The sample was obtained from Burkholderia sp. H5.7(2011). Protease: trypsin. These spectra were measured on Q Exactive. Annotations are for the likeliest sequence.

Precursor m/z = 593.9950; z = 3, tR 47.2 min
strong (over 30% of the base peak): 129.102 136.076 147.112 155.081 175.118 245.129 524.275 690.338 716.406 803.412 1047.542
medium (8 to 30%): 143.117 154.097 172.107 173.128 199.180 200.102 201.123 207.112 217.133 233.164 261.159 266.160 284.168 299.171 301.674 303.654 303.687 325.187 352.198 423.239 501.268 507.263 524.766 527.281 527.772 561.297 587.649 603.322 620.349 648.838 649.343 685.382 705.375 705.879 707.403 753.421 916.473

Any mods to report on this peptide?
No, none to report.

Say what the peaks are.
175.118 y1+ +R, 561.297 y4+ +EEK, 690.338 y5+ +E, 803.412 y6+ +I, 1047.542 y8+ +PF, 524.275 y8++, 705.879 y11++ +HLI, 200.102 b2+ +QA, 299.171 b3+ +V, 507.263 b5+ +AH, 620.349 b6+ +L, 352.198 b4-H2O+, 245.129 b5-H2O++, 603.322 b6-NH3+, 301.674 b6-H2O++, 716.406 b7-NH3+, 172.107 a2+, 233.164 int(FI-CO), 261.159 int(FI)

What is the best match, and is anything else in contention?
QAVAHLIPFIEEEKR (prob. 0.99)

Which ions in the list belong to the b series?
b2, b3, b5 and b6.

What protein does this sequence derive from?
Methionine synthase (metH_2, A0AAE8T4S8, Burkholderia cepacia), residues 394 to 408; number of other genes with the same peptide: 20.

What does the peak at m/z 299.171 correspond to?
mz=299.171; ion=b3+; description=the first 3 residues (QAV), charge 1+